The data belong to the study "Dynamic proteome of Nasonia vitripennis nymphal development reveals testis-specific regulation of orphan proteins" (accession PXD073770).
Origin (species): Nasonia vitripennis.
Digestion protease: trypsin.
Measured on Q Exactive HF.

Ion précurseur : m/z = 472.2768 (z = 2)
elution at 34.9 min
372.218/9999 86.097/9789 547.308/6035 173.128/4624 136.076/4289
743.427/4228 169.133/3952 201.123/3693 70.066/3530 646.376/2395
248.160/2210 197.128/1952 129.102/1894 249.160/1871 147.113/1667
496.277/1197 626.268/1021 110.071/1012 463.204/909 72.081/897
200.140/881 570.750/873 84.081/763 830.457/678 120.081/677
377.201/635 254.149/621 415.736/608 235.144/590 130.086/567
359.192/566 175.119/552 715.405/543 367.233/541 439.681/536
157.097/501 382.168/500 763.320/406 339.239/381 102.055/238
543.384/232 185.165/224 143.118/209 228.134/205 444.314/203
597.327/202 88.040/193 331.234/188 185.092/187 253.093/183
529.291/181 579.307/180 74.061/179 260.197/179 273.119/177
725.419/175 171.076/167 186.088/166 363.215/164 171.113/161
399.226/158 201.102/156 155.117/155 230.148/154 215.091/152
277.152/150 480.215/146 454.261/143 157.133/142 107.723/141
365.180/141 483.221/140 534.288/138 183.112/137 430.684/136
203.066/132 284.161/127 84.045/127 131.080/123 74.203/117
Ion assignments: {"70.066": "immonium P", "72.081": "immonium V", "74.061": "immonium T", "84.045": "immonium E-H2O", "84.081": "immonium K-NH3", "86.097": "immonium L/I", "102.055": "immonium E", "129.102": "y1-H2O", "130.086": "y1-NH3", "143.118": "internal-GI-CO", "147.113": "y1", "157.097": "internal-VG", "169.133": "internal-PV-CO", "171.113": "internal-GI", "173.128": "a2", "183.112": "b2-H2O", "185.092": "internal-SP", "197.128": "internal-PV", "201.123": "b2", "230.148": "y2-H2O", "248.160": "y2", "254.149": "internal-PVG", "284.161": "internal-SPV", "359.192": "y3-H2O", "363.215": "y7-H2O^2+", "367.233": "internal-PVGI", "372.218": "y7^2+", "377.201": "y3", "399.226": "internal-VGIE", "415.736": "y8^2+", "454.261": "b5", "496.277": "internal-PVGIE", "547.308": "y5", "597.327": "internal-PVGIET", "646.376": "y6", "725.419": "y7-H2O", "743.427": "y7", "830.457": "y8"}
Possible peptides:
  ISPVGIETK, 99%
Theoretical neutral mass: 942.5386 Da
Matched intensity: 77%
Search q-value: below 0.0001
Species: Nasonia vitripennis
Neutral mass: 942.539 Da
Residues whose order the peaks leave open: none